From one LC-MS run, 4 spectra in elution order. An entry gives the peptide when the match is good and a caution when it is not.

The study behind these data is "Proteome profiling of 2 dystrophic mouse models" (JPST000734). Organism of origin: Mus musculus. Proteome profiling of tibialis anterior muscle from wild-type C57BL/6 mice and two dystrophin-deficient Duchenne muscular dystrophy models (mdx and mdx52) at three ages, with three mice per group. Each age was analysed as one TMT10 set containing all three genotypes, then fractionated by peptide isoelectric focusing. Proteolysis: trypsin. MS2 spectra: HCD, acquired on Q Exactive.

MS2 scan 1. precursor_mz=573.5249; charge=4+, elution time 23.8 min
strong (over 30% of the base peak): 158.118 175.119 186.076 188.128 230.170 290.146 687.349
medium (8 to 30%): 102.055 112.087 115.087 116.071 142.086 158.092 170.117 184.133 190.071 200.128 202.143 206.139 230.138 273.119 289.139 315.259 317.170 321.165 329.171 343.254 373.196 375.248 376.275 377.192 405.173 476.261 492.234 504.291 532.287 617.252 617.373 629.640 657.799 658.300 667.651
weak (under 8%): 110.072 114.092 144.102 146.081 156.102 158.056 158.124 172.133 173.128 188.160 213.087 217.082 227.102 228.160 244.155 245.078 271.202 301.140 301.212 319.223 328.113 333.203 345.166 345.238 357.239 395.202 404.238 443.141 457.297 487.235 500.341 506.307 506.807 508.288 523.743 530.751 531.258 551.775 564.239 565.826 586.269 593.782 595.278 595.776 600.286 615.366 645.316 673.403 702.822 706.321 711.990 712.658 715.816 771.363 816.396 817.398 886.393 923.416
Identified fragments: {"y1 +R": 175.119, "y2 +D": 290.146, "y3 +D": 405.173, "y5 +PD": 617.252, "y8²⁺ +SLR": 487.235, "y9²⁺ +S": 530.751, "y10²⁺ +E": 595.278, "y12³⁺ +ER": 492.234, "b1 +(tmt)-L": 343.254, "b3 +GG": 457.297, "b5 +DD": 687.349, "b6 +E": 816.396, "b11²⁺": 702.822, "b16³⁺": 667.651, "y1-NH3": 158.092, "y2-NH3": 273.119, "y10-H2O²⁺": 586.269, "a1": 315.259, "PDD internal": 328.113, "PDDD internal": 443.141, "E immonium": 102.055, "R-NH3 immonium": 112.087, "whole tag": 230.170, "y9²⁺ 13C": 531.258, "y10²⁺ 13C": 595.776, "b6 13C": 817.398}
Leading candidate: (tmt)-LGGDDEERESSLRPDDDR as its M+1 isotope [0.99]
Modifications: a TMT 6/10/11-plex tag on the N-terminus
Molecular formula: C88[13C]4H149N28[15N]O39
Calculated monoisotopic mass: 2289.0672 Da
Source protein: Eukaryotic translation initiation factor 3 subunit A (Eif3a, P23116)
Position in protein: 939-956

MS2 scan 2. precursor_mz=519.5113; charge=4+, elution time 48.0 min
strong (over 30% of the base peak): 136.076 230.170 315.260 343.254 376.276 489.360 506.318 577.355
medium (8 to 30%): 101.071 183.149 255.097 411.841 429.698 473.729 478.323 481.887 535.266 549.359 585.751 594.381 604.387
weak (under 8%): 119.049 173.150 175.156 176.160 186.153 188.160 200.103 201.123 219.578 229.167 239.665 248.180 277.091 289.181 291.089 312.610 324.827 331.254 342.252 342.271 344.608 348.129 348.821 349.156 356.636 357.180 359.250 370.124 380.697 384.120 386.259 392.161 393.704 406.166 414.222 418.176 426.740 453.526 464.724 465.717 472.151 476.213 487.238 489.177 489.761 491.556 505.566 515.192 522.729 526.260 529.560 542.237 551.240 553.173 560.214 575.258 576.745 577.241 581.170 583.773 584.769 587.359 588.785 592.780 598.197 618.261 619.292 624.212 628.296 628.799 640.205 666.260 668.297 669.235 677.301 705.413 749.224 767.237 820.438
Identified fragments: nothing assigned
Leading candidate: no peptide assigned

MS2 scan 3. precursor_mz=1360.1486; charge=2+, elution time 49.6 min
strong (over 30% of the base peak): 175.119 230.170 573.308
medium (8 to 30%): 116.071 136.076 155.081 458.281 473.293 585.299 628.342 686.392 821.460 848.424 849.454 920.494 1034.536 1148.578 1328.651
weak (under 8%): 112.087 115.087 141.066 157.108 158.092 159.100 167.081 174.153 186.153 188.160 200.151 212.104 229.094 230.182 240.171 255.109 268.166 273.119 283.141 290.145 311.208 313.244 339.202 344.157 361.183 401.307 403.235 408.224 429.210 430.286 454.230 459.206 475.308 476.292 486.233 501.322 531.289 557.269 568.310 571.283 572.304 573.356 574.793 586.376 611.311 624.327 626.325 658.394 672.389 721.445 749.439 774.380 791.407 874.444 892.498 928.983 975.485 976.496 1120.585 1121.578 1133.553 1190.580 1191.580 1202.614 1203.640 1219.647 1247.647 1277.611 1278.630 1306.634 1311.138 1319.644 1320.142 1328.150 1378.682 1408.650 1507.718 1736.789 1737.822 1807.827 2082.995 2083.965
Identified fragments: {"y1 +R": 175.119, "y2 +D": 290.145, "y3 +A": 361.183, "y5 +GI": 531.289, "y6 +P": 628.342, "y7 +Y": 791.407, "b1 +(tmt)-K(succ)": 458.281, "b2 +D": 573.308, "b3 +L": 686.392, "b4 +Y": 849.454, "b5 +A": 920.494, "b6 +N": 1034.536, "b7 +N": 1148.578, "b8 +V": 1247.647, "b9 +M": 1378.682, "y1-H2O": 157.108, "y1-NH3": 158.092, "y2-NH3": 273.119, "y3-NH3": 344.157, "y6-NH3": 611.311, "y7-NH3": 774.380, "y8-CH4SO": 874.444, "y9-CH4SO": 975.485, "y11-CH4SO": 1133.553, "y12-CH4SO": 1190.580, "y13-CH4SO": 1277.611, "y14-CH4SO": 1408.650, "y15-CH4SO": 1507.718, "y20-CH4SO": 2082.995, "a1": 430.286, "a3": 658.394, "a4": 821.460, "a5": 892.498, "a7": 1120.585, "a8": 1219.647, "precursor-CH4SO²⁺": 1328.150, "PG internal": 155.081, "NN internal": 229.094, "PGI internal": 268.166, "PGIA internal": 339.202, "PGIAD internal": 454.230, "NNVM internal": 459.206, "R-NH3 immonium": 112.087, "Y immonium": 136.076, "whole tag": 230.170, "y9-CH4SO 13C": 976.496, "a7 13C": 1121.578, "y12-CH4SO 13C": 1191.580, "precursor-CH4SO²⁺ 13C": 1328.651}
Leading candidate: (tmt)-K(succ)DLYANNVMSGGTTM(ox)YPGIADR [0.60]; else (tmt)-K(succ)DLYANNVM(ox)SGGTTMYPGIADR [0.30]
Source protein: Actin, alpha skeletal muscle (Acta1, P68134)
Position in protein: 293-314

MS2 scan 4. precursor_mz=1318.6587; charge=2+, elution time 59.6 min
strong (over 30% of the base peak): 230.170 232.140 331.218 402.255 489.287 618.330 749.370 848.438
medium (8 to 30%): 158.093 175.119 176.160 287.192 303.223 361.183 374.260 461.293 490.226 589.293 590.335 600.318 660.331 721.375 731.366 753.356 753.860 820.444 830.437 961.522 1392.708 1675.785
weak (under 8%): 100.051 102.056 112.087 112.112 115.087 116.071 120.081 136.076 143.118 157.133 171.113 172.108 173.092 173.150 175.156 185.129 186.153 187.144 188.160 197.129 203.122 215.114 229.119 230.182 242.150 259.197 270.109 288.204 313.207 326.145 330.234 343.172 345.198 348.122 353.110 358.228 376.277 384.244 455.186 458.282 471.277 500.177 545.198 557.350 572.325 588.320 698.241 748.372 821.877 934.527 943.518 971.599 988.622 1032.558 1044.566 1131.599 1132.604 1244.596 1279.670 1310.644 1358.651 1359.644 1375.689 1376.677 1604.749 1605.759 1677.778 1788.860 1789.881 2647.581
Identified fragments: {"y1 +R": 175.119, "y2 +G": 232.140, "y3 +E": 361.183, "y4 +E": 490.226, "y5 +V": 589.293, "y6 +A": 660.331, "y7 +A": 731.366, "y8 +V": 830.437, "y9 +I": 943.518, "y10 +T": 1044.566, "y11 +S": 1131.599, "y13 +NF": 1392.708, "y15 +D(-h2o)D": 1604.749, "y16 +A": 1675.785, "y17 +L": 1788.860, "b1 +(tmt)-T": 331.218, "b2 +A": 402.255, "b3 +S": 489.287, "b4 +E": 618.330, "b5 +M": 749.370, "b6 +V": 848.438, "b7 +L": 961.522, "b8 +A": 1032.558, "b10 +D(-h2o)D": 1244.596, "b11 +N": 1358.651, "y1-NH3": 158.093, "y2-NH3": 215.114, "y3-H2O": 343.172, "y13-NH3": 1375.689, "b2-H2O": 384.244, "b3-H2O": 471.277, "b4-H2O": 600.318, "a1": 303.223, "a2": 374.260, "a3": 461.293, "a4": 590.335, "a5": 721.375, "a6": 820.444, "VA-CO internal": 143.118, "LA-CO internal": 157.133, "VA internal": 171.113, "LA internal": 185.129, "VE internal": 229.119, "VAA internal": 242.150, "SEM internal": 348.122, "E immonium": 102.056, "R-NH3 immonium": 112.087, "F immonium": 120.081, "whole tag": 230.170, "y11 13C": 1132.604, "y15 13C": 1605.759}
Leading candidate: (tmt)-TASEMVLAD(-h2o)DNFSTIVAAVEEGR [0.45]; else (tmt)-TASEMVLADD(-h2o)NFSTIVAAVEEGR [0.45]